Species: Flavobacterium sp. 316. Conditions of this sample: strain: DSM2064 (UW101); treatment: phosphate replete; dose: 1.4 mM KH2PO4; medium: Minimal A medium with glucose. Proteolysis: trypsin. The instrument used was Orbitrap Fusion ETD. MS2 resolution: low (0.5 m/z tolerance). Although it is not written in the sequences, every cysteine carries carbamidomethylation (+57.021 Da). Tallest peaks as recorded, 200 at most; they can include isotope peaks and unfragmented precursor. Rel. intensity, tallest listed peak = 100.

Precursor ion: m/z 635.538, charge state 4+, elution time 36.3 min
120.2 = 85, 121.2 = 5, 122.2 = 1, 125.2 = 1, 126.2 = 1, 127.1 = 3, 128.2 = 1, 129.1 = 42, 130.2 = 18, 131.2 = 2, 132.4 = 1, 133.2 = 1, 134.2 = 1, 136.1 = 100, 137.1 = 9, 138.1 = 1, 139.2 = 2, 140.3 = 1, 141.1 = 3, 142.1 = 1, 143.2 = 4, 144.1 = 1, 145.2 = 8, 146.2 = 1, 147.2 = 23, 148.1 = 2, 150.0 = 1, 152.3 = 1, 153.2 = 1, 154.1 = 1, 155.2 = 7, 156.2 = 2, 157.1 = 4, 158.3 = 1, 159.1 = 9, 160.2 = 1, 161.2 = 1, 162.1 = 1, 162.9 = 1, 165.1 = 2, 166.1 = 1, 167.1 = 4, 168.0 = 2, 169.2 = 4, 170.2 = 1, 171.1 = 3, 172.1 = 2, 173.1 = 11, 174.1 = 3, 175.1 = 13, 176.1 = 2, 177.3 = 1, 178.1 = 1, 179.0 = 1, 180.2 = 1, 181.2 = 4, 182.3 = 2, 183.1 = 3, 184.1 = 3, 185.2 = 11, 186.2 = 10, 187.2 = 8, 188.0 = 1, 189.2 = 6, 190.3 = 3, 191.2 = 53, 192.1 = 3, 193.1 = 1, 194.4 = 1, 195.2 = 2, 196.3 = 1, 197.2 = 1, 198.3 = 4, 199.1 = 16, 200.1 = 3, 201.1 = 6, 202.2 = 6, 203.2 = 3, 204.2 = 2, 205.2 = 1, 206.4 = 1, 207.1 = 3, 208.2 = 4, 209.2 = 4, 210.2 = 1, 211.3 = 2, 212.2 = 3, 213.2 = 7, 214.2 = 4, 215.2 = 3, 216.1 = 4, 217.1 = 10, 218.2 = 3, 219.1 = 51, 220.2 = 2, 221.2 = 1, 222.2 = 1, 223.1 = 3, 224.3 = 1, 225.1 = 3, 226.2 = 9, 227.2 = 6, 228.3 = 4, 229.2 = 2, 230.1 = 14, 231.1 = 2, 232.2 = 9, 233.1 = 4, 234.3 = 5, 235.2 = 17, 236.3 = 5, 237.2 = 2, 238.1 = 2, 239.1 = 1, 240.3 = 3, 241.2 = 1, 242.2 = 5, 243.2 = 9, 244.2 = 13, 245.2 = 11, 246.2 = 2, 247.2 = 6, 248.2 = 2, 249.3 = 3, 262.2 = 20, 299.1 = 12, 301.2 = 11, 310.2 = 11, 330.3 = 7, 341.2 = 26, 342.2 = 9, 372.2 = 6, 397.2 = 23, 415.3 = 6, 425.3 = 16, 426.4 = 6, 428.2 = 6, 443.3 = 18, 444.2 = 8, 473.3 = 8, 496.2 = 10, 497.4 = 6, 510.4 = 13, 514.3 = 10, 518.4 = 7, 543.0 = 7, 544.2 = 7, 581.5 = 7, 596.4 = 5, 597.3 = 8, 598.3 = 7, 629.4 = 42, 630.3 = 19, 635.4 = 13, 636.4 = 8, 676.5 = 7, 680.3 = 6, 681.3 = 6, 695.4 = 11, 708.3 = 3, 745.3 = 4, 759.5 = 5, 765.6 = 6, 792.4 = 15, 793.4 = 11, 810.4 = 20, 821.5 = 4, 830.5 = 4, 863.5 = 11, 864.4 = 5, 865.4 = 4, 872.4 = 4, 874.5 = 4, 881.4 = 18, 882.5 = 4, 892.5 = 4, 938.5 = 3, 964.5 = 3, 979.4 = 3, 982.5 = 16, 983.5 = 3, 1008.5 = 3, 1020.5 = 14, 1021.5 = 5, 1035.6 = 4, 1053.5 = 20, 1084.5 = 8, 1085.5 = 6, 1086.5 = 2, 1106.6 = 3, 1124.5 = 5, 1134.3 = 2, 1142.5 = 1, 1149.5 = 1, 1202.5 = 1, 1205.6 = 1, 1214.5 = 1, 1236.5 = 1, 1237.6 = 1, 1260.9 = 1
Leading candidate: KGGSIADYAFNDSDPEKM[Oxidation]TAYDK
P(correct): 0.99
PTMs: oxidation on M18
Calculated monoisotopic mass: 2538.1220 Da
Bond coverage: 12 of 22
Precursor neutral mass: 2538.123 Da
Fragment ions:
m/z 147.2: y1
m/z 262.2: y2
m/z 496.2: y4
m/z 597.3: y5
m/z 299.1: y5²⁺
m/z 872.4: y7
m/z 708.3: y12²⁺
m/z 243.2: b3
m/z 443.3: b5
m/z 514.3: b6
m/z 629.4: b7
m/z 792.4: b8
m/z 863.5: b9
m/z 1124.5: b11
m/z 129.1: y1-H2O
m/z 244.2: y2-H2O
m/z 226.2: b3-NH3
m/z 425.3: y3 or b5-H2O
m/z 120.2: F immonium
m/z 136.1: Y immonium
m/z 630.3: b7+i
m/z 864.4: b9+i